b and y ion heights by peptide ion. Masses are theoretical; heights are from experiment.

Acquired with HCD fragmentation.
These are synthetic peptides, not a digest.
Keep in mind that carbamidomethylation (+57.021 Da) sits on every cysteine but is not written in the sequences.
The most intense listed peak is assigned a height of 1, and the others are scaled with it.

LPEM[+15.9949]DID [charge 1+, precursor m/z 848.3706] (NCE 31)
211.144 0.166 <b2>; 340.187 0.212 <b3>; 487.222 0.231 <b4>; 509.191 0.150 <y4>; 602.249 1.000 <b5>;
638.234 0.064 <y5>; 715.333 0.964 <b6>; 735.287 0.749 <y6>

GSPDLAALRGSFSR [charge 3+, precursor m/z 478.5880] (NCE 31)
145.061 0.075 <b2>; 175.119 0.034 <y1>; 262.151 0.005 <y2>; 355.191 0.008 <y6^2>; 409.219 0.035 <y3>;
411.733 0.022 <y7^2>; 447.251 0.127 <y8^2>; 482.770 0.333 <y9^2>; 539.312 0.728 <y10^2>; 553.273 0.036 <y5>;
596.825 1.000 <y11^2>; 645.352 0.688 <y12^2>

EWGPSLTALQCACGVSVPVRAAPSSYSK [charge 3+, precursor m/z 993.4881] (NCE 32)
147.113 0.207 <y1>; 199.108 0.160 <y3^2>; 234.145 0.307 <y2>; 397.208 0.435 <y3>; 484.240 0.140 <y4>;
533.288 0.096 <y10^2>; 581.814 0.253 <y11^2>; 668.325 0.541 <y6>; 670.320 0.181 <b6>; 674.865 0.171 <y13^2>;
739.362 0.176 <y7>; 810.399 0.131 <y8>; 832.925 0.176 <y16^2>; 842.404 0.103 <b8>; 868.443 0.216 <y17^2>;
948.459 0.552 <y18^2>; 966.500 0.190 <y9>; 1012.488 0.448 <y19^2>; 1069.030 0.292 <y20^2>; 1104.549 0.370 <y21^2>;
1156.070 0.662 <b22^2>; 1162.621 1.000 <y11>; 1348.722 0.422 <y13>; 1504.812 0.161 <y15>

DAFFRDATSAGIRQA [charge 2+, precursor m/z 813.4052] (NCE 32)
187.071 0.051 <b2>; 334.140 0.066 <b3>; 481.208 0.038 <b4>; 573.305 0.058 <y11^2>; 615.357 0.058 <y6>;
637.309 0.056 <b5>; 702.389 0.081 <y7>; 704.852 0.262 <b13^2>; 720.373 0.156 <y13^2>; 752.336 0.124 <b6>;
755.892 1.000 <y14^2>; 768.881 0.098 <b14^2>; 803.437 0.079 <y8>; 874.474 0.142 <y9>; 989.501 0.141 <y10>;
1082.490 0.051 <b10>; 1139.512 0.132 <b11>; 1252.596 0.064 <b12>